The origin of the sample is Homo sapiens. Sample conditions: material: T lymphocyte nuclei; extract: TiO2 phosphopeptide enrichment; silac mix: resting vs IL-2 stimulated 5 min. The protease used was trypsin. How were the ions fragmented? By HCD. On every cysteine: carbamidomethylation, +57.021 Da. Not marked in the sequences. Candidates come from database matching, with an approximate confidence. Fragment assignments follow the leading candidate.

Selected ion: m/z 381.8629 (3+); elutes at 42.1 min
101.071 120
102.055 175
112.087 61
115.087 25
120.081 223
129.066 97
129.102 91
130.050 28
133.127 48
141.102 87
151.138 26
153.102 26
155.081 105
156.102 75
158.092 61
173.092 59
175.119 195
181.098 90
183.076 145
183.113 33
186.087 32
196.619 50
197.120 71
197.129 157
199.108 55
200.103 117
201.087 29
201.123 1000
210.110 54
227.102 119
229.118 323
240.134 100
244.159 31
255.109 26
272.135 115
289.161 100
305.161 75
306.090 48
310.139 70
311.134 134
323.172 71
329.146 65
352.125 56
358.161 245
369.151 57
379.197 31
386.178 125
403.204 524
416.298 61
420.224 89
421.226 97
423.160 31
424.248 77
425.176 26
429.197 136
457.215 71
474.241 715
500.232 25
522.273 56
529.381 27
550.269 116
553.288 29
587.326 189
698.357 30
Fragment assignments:
y1	175.12
y2	289.16
y3	403.20
y4	474.24
y5	587.33
b2	229.12
b3	358.16
b4	429.20
y1-NH3	158.09
y2-NH3	272.14
y3-NH3	386.18
y4-NH3	457.22
y6-NH3	698.36
a2	201.12
internal EA-CO	173.09
internal EA-H2O	183.08
internal AN	186.09
internal AQ	200.10
internal EA	201.09
internal EAQ-H2O	311.13
internal EAQ	329.15
imm(Q)	101.07
imm(E)	102.06
imm(R-NH3)	112.09
Best hit: DIEAQIANNR
Reliability: confident, 99%
Next best: none
PTMs: none
Theoretical neutral mass: 1142.5680 Da
Precursor mass error: -1.0 ppm
Intensity explained: 64%
Bonds covered: 8 of 9
Order not shown by the fragments: D1-I2